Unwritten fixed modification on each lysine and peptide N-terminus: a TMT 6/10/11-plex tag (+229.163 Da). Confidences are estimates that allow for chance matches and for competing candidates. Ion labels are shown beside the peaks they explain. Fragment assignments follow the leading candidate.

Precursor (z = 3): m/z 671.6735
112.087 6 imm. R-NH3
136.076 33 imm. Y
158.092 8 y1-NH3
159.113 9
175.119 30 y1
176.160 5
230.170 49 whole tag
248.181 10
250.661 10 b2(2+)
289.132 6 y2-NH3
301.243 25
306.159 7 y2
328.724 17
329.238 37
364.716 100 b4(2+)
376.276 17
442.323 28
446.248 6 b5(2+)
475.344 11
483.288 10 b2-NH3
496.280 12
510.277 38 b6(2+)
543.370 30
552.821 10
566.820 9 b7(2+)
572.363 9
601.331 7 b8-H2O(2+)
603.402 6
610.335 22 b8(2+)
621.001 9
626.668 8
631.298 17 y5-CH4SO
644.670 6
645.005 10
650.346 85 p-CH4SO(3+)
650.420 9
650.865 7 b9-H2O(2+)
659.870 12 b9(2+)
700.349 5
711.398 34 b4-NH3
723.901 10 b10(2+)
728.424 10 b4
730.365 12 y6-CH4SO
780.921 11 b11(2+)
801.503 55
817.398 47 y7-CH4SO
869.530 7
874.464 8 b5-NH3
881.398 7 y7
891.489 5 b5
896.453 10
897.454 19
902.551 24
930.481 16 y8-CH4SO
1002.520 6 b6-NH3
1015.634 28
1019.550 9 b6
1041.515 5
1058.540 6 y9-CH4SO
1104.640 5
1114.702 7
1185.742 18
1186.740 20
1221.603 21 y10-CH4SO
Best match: NRLDYQISVQNM[+15.9949]MR 0.95
Chemical formula: C81[13C]4H142N25[15N]O26S2 | Theoretical neutral mass: 2012.0135 Da | Mass error: -7.3 ppm | Explained intensity: 58% | Measured neutral mass: 2011.999 Da | Residues the ladder does not order: N1-R2, L3-D4

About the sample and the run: Species sampled: Equus caballus. Peptides were produced with trypsin as the protease. Recorded on Q Exactive HF.